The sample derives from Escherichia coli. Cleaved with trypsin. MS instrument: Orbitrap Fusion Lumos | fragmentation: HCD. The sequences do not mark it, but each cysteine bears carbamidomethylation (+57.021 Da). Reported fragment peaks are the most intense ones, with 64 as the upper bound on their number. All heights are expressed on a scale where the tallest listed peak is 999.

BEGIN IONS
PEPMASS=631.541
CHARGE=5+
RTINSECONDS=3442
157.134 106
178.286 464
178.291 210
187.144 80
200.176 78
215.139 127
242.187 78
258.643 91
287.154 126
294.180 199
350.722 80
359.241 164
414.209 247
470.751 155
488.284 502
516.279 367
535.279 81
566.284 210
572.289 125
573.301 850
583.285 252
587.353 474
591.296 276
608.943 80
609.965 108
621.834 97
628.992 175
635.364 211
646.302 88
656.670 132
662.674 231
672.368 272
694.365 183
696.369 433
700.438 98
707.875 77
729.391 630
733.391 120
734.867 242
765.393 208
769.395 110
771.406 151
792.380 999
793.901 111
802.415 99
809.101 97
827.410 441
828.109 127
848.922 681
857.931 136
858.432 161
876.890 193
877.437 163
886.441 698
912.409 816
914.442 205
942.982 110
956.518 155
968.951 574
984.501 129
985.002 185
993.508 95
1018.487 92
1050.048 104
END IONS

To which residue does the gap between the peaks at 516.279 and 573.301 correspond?
That is a gap of 57.022, so it matches glycine (G) (residue mass 57.021).

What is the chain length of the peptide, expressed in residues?
Residues: 30.

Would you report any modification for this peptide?
None to report.

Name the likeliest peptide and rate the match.
KHQMPAWHLITADGQGITLVNIGVGPSNAK (confidence 99%)

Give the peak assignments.
187.144 is int. IT-CO; 215.139 is int. IT; 258.643 is y5^2+; 287.154 is y6^2+; 516.279 is y5; 572.289 is b15^3+; 573.301 is y6; 591.296 is b16^3+; 621.834 is b10^2+; 628.992 is b17^3+; 635.364 is y13^2+; 662.674 is b18^3+; 672.368 is y7; 707.875 is b12^2+; 729.391 is y8; 733.391 is b20^3+; 765.393 is b13^2+; 771.406 is b21^3+; 793.901 is b14^2+; 809.101 is b22^3+; 828.109 is b23^3+; 848.922 is b15-H2O^2+; 857.931 is b15^2+; 858.432 is b15^2+ 13C; 877.437 is b16-H2O^2+; 886.441 is b16^2+; 942.982 is b17^2+; 956.518 is y10; 984.501 is b18-H2O^2+; 985.002 is b18-NH3^2+; 993.508 is b18^2+; 1050.048 is b19^2+
Apparently also in the isolation window: ERAPELMIDGEMHGDAALVEAIR (4+), giving 359.241 is y3; 488.284 is y4; 583.285 is b5; 587.353 is y5; 696.369 is b6; 700.438 is y6; 827.410 is b7